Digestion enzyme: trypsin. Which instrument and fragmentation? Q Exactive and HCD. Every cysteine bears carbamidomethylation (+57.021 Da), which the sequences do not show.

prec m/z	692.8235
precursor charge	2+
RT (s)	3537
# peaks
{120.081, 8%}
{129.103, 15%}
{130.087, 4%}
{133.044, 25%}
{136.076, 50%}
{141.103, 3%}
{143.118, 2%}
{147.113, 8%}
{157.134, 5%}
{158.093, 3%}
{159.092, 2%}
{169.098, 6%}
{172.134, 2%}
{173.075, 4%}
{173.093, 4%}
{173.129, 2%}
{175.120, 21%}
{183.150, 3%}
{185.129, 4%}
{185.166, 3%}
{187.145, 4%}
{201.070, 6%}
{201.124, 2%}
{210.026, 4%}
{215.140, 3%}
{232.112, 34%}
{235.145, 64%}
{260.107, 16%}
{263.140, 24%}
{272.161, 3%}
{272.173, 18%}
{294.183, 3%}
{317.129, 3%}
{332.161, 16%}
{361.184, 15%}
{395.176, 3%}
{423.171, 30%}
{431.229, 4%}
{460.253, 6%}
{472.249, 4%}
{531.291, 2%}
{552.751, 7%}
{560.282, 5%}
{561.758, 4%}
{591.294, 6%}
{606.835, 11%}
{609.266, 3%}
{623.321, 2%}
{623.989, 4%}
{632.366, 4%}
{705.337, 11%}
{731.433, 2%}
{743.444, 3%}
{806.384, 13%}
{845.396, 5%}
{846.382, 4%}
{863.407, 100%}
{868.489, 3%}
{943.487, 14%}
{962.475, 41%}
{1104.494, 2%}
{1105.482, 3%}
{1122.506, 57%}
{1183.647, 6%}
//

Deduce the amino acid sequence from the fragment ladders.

The neutral mass of the precursor (m/z 692.8235, 2+) is 1383.632 Da.

y series, read from the C-terminus, starting from water plus a proton (19.018):
y1 175.120: +156.102 = R
y? 361.184: +186.064 = perhaps W, or A + D, or E + G (order unknown)
y? 460.253: +99.069 = V
y? 591.294: +131.041 = M
y? 705.337: +114.043 = N
y? 806.384: +101.047 = T
y? 863.407: +57.023 = G
y? 962.475: +99.068 = V
y? 1122.506: +160.031 = C(+57.02)
From: last y ion; to: whole peptide (MH+); difference: 262.13 = perhaps V + Y (order unknown)

b ladder, starting at 1.007 for a proton, read from the N-terminus:
b2 263.140: +262.133 = perhaps V + Y (order unknown)
b3 423.171: +160.031 = C(+57.02)

That gives <gap 262.133>CVGTNMV<gap 186.064>R; these steps do not settle the rest.

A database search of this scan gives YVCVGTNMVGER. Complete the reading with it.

The gap of 262.133 is YV, calculated 262.132.
The gap of 186.064 is GE, calculated 186.064.
Calculated mass 1383.628 Da; observed 1383.632 Da.

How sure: 0.99
Peaks accounted for: y1 at 175.120; y3 at 361.184; y4 at 460.253; y5 at 591.294; y6 at 705.337; y7 at 806.384; y8 at 863.407; y9 at 962.475; y10 at 1122.506; y10 2+ at 561.758; b2 at 263.140; b3 at 423.171; y1-NH3 at 158.093; y8-H2O at 845.396; y8-NH3 at 846.382; y10-H2O at 1104.494; y10-NH3 at 1105.482; y10-H2O 2+ at 552.751; a2 at 235.145; a3 at 395.176; int VC-CO at 232.112; int VC at 260.107; int CVG at 317.129; C(cam) immonium at 133.044; Y immonium at 136.076